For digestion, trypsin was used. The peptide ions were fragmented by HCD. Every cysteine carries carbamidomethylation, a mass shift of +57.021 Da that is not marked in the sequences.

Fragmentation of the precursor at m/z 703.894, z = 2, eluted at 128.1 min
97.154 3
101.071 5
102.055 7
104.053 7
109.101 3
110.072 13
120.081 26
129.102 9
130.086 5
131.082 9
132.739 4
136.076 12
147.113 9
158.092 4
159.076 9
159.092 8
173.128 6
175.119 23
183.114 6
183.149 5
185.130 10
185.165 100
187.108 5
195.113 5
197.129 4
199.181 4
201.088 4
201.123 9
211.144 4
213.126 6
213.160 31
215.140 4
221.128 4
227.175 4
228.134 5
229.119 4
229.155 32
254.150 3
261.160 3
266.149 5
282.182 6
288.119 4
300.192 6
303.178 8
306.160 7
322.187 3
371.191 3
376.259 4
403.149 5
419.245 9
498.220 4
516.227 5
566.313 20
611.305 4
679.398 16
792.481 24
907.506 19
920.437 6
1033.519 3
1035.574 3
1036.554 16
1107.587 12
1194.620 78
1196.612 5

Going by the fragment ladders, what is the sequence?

For the precursor at m/z 703.894 in charge state 2+, the neutral mass is 1405.773 Da.

y ladder from the C-terminus, baseline water + proton = 19.018:
y1 175.119: +156.101 = R
y2 306.160: +131.041 = M
y3 419.245: +113.085 = L/I
y4 566.313: +147.068 = F
y5 679.398: +113.085 = L/I
y6 792.481: +113.083 = L/I
y7 907.506: +115.025 = D
y8 1036.554: +129.048 = E
y9 1107.587: +71.033 = A
y10 1194.620: +87.033 = S
Subtracting the last y ion from MH+: 212.16 = possibly L/I + V (order not shown)

In the b series, reading runs from the N-terminus and begins at a proton (1.007):
b2 213.160: +212.153 = possibly L/I + V (order not shown)
b3 300.192: +87.032 = S

Reading, N- to C-terminus: (212.153 Da)SAEDLLFLMR (unresolved stretches are given as masses). Leu and Ile weigh the same, so both are written L.

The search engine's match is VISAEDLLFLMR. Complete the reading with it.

The gap of 212.153 is VI, calculated 212.152.
Total: 1405.764 Da calculated, 1405.773 Da from the precursor.

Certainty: 0.90
What each peak is: 102.055 [imm. E], 104.053 [imm. M], 120.081 [imm. F], 131.082 [int. SA-28], 158.092 [y1-17], 159.076 [int. SA], 173.128 [int. IS-28], 175.119 [y1], 183.114 [int. IS-18], 185.165 [a2], 199.181 [int. LL-28], 201.088 [int. AE], 201.123 [int. IS], 213.160 [b2], 227.175 [int. LL], 229.119 [int. DL], 261.160 [int. LF], 282.182 [b3-18], 288.119 [int. SAE], 300.192 [b3], 306.160 [y2], 403.149 [int. SAED], 419.245 [y3], 566.313 [y4], 679.398 [y5], 792.481 [y6], 907.506 [y7], 1036.554 [y8], 1107.587 [y9], 1194.620 [y10]